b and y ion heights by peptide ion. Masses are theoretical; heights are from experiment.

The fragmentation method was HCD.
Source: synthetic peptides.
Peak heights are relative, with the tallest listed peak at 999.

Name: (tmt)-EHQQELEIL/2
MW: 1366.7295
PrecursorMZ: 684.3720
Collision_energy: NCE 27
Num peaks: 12
245.186 40 y2
376.698 30 b4^2
441.219 180 b5^2
496.272 20 b2
497.761 190 b6^2
562.283 999 b7^2
618.825 200 b8^2
624.330 20 b3
752.389 20 b4
881.431 30 b5
994.516 30 b6
1123.558 50 b7

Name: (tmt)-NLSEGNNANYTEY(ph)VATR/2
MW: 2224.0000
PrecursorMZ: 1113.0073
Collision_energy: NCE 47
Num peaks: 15
175.119 440 y1
276.167 110 y2
344.213 999 b1
347.204 100 y3
446.272 60 y4
457.297 320 b2
544.329 230 b3
673.372 140 b4
689.302 60 y5
730.393 70 b5
818.344 30 y6
844.436 150 b6
958.479 110 b7
1029.516 40 b8
1143.559 30 b9

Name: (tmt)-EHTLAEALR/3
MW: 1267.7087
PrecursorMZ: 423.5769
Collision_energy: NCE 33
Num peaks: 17
175.119 200 y1
248.639 370 b2^2
288.203 40 y2
299.163 420 b3^2
355.705 50 b4^2
359.213 170 b1
359.240 140 y3
391.224 40 b5^2
455.745 30 b6^2
488.283 330 y4
491.264 10 b7^2
496.272 480 b2
559.320 999 y5
597.319 150 b3
672.404 260 y6
710.403 10 b4
773.452 50 y7

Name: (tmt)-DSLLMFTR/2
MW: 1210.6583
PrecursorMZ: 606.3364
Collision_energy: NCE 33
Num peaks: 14
175.119 999 y1
276.167 110 y2
345.197 589 b1
423.235 90 y3
432.229 160 b2
545.313 310 b3
554.276 110 y4
658.397 549 b4
667.360 80 y5
780.444 50 y6
789.438 460 b5
867.476 260 y7
936.506 190 b6
1037.554 100 b7

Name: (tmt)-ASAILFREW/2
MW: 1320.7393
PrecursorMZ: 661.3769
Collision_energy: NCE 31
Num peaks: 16
205.097 180 y1
301.207 460 b1
334.140 60 y2
388.239 200 b2
459.276 490 b3
490.241 90 y3
494.811 899 b7^2
559.332 569 b8^2
572.361 999 b4
637.309 120 y4
685.445 909 b5
750.393 140 y5
832.513 230 b6
863.477 100 y6
934.515 120 y7
1021.547 340 y8

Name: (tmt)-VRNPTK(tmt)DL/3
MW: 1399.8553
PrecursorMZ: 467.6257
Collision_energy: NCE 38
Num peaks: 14
132.102 207 y1
243.174 999 b2^2
247.129 172 y2
300.195 758 b3^2
329.239 344 b1
399.245 138 b5^2
401.747 344 y5^2
485.340 207 b2
599.383 103 b3
604.387 861 y3
705.434 379 y4
797.483 103 b5
802.487 620 y5
916.530 103 y6

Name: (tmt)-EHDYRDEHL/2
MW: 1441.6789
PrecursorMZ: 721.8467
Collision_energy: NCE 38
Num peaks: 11
269.161 200 y2
359.213 300 b1
398.203 60 y3
496.272 110 b2
523.249 270 b6^2
587.770 320 b7^2
611.299 999 b3
656.299 310 b8^2
832.395 849 y6
947.422 90 y7
1084.481 150 y8